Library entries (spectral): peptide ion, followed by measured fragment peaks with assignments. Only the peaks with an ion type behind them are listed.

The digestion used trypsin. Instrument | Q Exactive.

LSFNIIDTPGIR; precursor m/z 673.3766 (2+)
120.081 (999) <immonium F>
173.128 (285) <a2>
175.118 (314) <y1>
201.123 (218) <b2>
262.118 (249) <int(FN)>
442.276 (175) <y4>
771.430 (408) <y7>
998.559 (145) <y9>
1145.630 (167) <y10>
P(correct): 0.99

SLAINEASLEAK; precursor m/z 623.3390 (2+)
86.095 (633) <immonium L/I>
87.056 (85) <immonium N>
129.103 (148) <y1-18>
130.087 (53) <y1-17>
147.113 (107) <y1>
173.129 (999) <a2>
200.139 (61) <y2-18>
201.124 (871) <b2>
216.098 (73) <int(NE-28)>
218.150 (137) <y2>
244.093 (131) <int(NE)>
254.150 (59) <b3-18>
272.161 (562) <b3>
315.130 (82) <int(NEA)>
329.182 (111) <y3-18>
330.167 (39) <y3-17>
347.192 (118) <y3>
401.202 (49) <int(EASL)>
402.163 (57) <int(NEAS)>
428.214 (55) <int(AINE)>
460.277 (100) <y4>
547.309 (238) <y5>
618.347 (318) <y6>
747.391 (255) <y7>
844.410 (102) <y8-17>
861.432 (914) <y8>
974.514 (341) <y9>
1045.551 (368) <y10>
P(correct): 0.99

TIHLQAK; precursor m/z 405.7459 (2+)
74.061 (94) <a1>
84.045 (45) <immonium Q-17>
84.081 (431) <immonium K-17>
86.097 (306) <immonium L/I>
101.072 (90) <immonium Q>
101.108 (15) <immonium K>
110.072 (315) <immonium H>
129.102 (432) <y1-18>
130.087 (147) <y1-17>
147.113 (173) <y1>
187.144 (810) <a2>
215.139 (40) <b2>
218.150 (93) <y2>
223.156 (95) <int(IH-28)>
242.151 (41) <int(LQ)>
251.151 (174) <int(IH)>
313.189 (22) <int(LQA)>
328.198 (100) <y3-18>
329.183 (124) <y3-17>
334.188 (40) <b3-18>
346.209 (120) <y3>
352.198 (147) <b3>
355.221 (43) <y6^2>
379.208 (83) <int(HLQ)>
450.247 (89) <int(HLQA)>
459.293 (244) <y4>
465.283 (28) <b4>
596.353 (999) <y5>
P(correct): 0.99

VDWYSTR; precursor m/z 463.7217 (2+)
112.087 (63) <immonium R-17>
136.075 (364) <immonium Y>
158.092 (74) <y1-17>
159.091 (999) <immonium W>
171.076 (36) <int(ST-18)>
175.119 (512) <y1>
187.107 (351) <a2>
189.086 (36) <int(ST)>
215.101 (138) <b2>
251.101 (37) <int(YS)>
259.138 (192) <y2-17>
274.118 (153) <int(DW-28)>
276.167 (40) <y2>
302.111 (77) <int(DW)>
346.170 (77) <y3-17>
348.159 (71) <y5-17^2>
363.196 (457) <y3>
509.236 (49) <y4-17>
526.260 (874) <y4>
712.341 (950) <y5>
827.372 (438) <y6>
P(correct): 0.99

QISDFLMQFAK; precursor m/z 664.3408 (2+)
120.081 (666) <immonium F>
129.102 (118) <y1-18>
130.086 (83) <y1-17>
147.113 (195) <y1>
175.072 (67) <int(SD-28)>
203.066 (119) <int(SD)>
218.150 (181) <y2>
225.124 (339) <b2-17>
235.108 (43) <int(DF-28)>
260.107 (193) <int(MQ)>
263.101 (54) <int(DF)>
312.155 (127) <b3-17>
350.134 (52) <int(SDF)>
365.219 (392) <y3>
373.191 (100) <int(LMQ)>
376.186 (54) <int(DFL)>
427.182 (519) <b4-17>
476.251 (127) <y4-17>
493.278 (327) <y4>
574.252 (224) <b5-17>
624.318 (999) <y5>
737.399 (790) <y6>
884.464 (309) <y7>
P(correct): 0.99